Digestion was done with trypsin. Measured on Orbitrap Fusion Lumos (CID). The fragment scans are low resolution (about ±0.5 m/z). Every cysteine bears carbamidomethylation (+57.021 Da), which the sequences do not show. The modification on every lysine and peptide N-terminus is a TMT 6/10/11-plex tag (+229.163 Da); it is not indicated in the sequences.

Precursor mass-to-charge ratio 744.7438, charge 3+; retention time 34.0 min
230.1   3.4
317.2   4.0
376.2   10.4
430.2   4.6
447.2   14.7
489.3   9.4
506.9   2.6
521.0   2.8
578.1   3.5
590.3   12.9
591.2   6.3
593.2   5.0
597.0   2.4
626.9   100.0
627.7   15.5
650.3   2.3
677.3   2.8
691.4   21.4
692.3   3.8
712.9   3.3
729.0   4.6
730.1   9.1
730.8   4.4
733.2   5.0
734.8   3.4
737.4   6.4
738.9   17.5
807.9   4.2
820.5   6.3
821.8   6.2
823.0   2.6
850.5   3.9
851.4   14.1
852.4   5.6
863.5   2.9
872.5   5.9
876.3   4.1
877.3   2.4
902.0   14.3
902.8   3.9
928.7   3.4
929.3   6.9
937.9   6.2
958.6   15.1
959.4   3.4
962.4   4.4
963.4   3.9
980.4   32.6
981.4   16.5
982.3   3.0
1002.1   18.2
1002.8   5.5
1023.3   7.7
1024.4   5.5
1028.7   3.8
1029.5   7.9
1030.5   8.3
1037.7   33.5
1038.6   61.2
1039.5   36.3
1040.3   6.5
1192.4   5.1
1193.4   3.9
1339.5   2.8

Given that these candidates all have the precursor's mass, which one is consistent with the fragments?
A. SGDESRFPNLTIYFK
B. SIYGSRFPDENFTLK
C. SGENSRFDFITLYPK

It's B: SIYGSRFPDENFTLK.

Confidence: near certain, 99%
Interpreted peaks:
626.9 b9++
980.4 y6
691.4 b10++
738.9 parent-H2O+++
981.4 y6 M+1
958.6 y14++
447.2 b6++
902.0 y13++
851.4 y5
590.3 y3
376.2 y1
489.3 y2
591.2 y3 M+1
820.5 y12++
821.8 b12++
872.5 b13++
852.4 y5 M+1
593.2 b3
430.2 b2
317.2 b1
597.0 y8++
650.3 b4